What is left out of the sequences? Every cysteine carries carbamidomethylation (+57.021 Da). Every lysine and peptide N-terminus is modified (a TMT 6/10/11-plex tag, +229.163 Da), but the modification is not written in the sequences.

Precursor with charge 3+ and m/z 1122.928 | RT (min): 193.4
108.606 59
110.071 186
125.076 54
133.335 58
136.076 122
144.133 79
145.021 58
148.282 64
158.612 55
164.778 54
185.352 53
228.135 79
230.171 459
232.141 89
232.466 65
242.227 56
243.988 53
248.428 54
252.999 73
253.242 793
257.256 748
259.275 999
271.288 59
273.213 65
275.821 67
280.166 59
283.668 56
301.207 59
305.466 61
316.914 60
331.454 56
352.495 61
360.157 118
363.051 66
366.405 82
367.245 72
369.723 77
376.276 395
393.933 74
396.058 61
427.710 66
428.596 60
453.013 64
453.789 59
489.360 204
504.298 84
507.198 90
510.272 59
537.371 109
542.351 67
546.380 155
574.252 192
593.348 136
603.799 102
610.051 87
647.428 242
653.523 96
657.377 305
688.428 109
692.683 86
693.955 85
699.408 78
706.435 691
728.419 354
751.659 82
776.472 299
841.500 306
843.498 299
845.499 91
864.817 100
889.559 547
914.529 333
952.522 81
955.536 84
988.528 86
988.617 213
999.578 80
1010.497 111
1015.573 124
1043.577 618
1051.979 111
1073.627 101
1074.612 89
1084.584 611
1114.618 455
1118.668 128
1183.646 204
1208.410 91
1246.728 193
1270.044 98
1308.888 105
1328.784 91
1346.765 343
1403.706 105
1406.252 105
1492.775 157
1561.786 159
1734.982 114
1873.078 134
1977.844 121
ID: YLSIHAEAPDFVDM[+15.9949]SVTQEVLETGIK
Certainty: firm, 99%
Modified residues: oxidation on M14; Bonds covered: 14 of 25; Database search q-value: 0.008; From protein: ATP synthase subunit beta (MGAL_10B034457, A0A8B6H7T7); Organism: Mytilus galloprovincialis; Precursor neutral mass: 3365.762 Da; Residues whose order the peaks leave open: Y1-S3, P9-V16, T17-E19
Peak assignments: 110.071 [imm. H]; 136.076 [imm. Y]; 230.171 [cleaved tag]; 360.157 [PDF internal]; 376.276 [y1]; 489.360 [y2]; 546.380 [y3]; 574.252 [PDFVD internal]; 593.348 [b3]; 647.428 [y4]; 688.428 [b4-H2O]; 706.435 [b4]; 776.472 [y5]; 843.498 [b5]; 889.559 [y6]; 914.529 [b6]; 988.617 [y7]; 1015.573 [a7]; 1043.577 [b7]; 1114.618 [b8]; 1346.765 [y10]

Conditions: The sample originates from Mytilus galloprovincialis. Conditions of this sample: run type: fraction series; material: gills; mixed conditions: control, solvent control (acetone) and TDCPP 10 µg/L at 7 and 28 days; extract: high pH reversed-phase peptide fraction; fraction: fraction 5. The enzyme used for digestion was trypsin. Spectra from LTQ Orbitrap Elite.